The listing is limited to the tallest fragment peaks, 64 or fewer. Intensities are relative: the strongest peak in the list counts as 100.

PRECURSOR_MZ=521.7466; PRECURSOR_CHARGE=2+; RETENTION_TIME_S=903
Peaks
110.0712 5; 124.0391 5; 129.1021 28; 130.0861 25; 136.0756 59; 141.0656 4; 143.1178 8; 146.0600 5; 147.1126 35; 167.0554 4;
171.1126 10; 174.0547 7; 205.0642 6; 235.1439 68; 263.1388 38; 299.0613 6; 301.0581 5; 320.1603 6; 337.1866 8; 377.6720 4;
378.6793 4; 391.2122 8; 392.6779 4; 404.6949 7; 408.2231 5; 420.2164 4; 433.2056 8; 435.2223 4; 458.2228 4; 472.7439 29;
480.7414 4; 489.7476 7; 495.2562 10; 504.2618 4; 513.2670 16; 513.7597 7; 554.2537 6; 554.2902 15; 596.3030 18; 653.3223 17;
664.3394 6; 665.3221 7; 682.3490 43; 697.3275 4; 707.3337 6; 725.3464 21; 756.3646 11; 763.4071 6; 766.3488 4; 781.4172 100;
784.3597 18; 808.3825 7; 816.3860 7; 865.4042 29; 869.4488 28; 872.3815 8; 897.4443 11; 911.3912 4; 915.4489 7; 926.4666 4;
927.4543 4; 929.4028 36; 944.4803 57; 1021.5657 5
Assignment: LGM(ox)ETSAW(kyn)K 90%
Formula: C44H71N11O16S; Mass error: -1.4 ppm; Matched intensity: 29%; Precursor neutral mass: 1041.479 Da
Fragment matches:
129.1021: y1-H2O
130.0861: y1-NH3
143.1178: a2
147.1126: y1
171.1126: b2
320.1603: y2-NH3
337.1866: y2
408.2231: y3
489.7476: p-CH4SO^2
495.2562: y4
596.3030: y5
707.3337: y6-H2O
725.3464: y6
808.3825: y7-CH4SO
865.4042: y8-CH4SO
872.3815: y7
911.3912: y8-H2O
929.4028: y8

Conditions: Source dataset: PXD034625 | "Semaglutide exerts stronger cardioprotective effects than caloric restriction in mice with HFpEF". The sample was obtained from Mus musculus. Sample details: material: blood plasma. The protein sample was treated with trypsin for digestion. Fragmentation | HCD.